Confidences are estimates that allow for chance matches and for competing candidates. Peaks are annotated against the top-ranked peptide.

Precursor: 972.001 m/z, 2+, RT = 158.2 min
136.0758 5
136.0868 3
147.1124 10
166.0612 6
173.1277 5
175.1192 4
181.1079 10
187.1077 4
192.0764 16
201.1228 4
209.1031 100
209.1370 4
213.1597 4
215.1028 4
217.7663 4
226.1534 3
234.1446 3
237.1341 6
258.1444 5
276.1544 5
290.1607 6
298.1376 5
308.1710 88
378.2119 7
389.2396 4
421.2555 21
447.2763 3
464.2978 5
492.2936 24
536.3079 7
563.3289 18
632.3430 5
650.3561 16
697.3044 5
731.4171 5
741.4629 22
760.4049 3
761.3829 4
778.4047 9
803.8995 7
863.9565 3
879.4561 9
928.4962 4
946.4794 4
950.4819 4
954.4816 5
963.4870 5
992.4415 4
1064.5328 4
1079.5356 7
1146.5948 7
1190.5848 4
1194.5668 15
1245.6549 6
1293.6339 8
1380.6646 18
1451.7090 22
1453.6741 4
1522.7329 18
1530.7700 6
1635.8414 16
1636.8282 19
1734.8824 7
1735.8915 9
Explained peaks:
ion	m/z
y1	147.1124
y2	276.1544
y3	389.2396
y4	536.3079
y6	778.4047
y7	879.4561
y8	950.4819
y9	1079.5356
y10	1194.5668
y12	1380.6646
y13	1451.7090
y14	1522.7329
y15	1635.8414
y16	1734.8824
b2	209.1031
b3	308.1710
b4	421.2555
b5	492.2936
b6	563.3289
b7	650.3561
b11	1064.5328
b13	1293.6339
y2-H2O	258.1444
y6-H2O	760.4049
y6-NH3	761.3829
b3-H2O	290.1607
b7-H2O	632.3430
b8-H2O	731.4171
a2	181.1079
a5	464.2978
precursor-NH3 2+	963.4870
int. SV	187.1077
int. VL	213.1597
int. VD	215.1028
int. HV	237.1341
y16 iso1	1735.8915
Rank 1: AHVLAASVDEATQNFLEK
Confidence in the match: 0.99
Other contenders: none in contention
Modifications: none
Calculated mass: 1941.9796 Da
Share of listed intensity explained: 74%
Bonds covered: 16 of 17
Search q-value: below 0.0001

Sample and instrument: The sample material stems from Danio rerio. Sample conditions: material: whole brain homogenate. Peptides were produced with trypsin as the protease. MS/MS acquired on Q Exactive.